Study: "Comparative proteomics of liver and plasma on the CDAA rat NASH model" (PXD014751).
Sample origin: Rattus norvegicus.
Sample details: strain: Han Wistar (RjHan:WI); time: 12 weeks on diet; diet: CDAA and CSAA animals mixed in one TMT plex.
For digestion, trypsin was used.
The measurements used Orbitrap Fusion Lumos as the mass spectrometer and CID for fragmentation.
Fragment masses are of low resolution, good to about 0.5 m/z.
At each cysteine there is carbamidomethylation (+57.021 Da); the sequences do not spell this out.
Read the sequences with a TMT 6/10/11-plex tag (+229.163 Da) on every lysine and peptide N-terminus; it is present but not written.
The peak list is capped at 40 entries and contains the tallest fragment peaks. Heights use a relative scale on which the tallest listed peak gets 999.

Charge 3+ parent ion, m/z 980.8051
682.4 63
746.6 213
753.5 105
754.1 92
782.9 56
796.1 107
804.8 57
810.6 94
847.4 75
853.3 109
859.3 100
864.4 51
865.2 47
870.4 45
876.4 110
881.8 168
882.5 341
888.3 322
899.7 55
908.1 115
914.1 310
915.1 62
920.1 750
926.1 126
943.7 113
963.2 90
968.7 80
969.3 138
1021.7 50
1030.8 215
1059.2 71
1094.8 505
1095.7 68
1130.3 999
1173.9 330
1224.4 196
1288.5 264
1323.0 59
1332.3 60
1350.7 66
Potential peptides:
1. AVANCQAAQGQYVHTGSSGAASTQSLF [very high]
Modified residues: only the fixed ones
Calculated mass: 2939.4035 Da
Explained intensity: 51%
From protein: Fructose-bisphosphate aldolase B (Aldob, P00884)
Neutral mass: 2939.393 Da
Order taken from the database: A1-Q9, G10-Y12, H14-G16, S25-F27
Explained peaks: 682.4 is y6; 753.5 is y7 +A; 968.7 is y10 +SGA; 1350.7 is y14; 899.7 is y18^2; 746.6 is b12^2; 796.1 is b13^2 +V; 943.7 is b16^2 +HTG; 1030.8 is b18^2 +SS; 1059.2 is b19^2 +G; 1094.8 is b20^2 +A; 1130.3 is b21^2 +A; 1173.9 is b22^2 +S; 1224.4 is b23^2 +T; 1288.5 is b24^2 +Q; 1021.7 is b18-H2O^2; 1323.0 is b25-H2O^2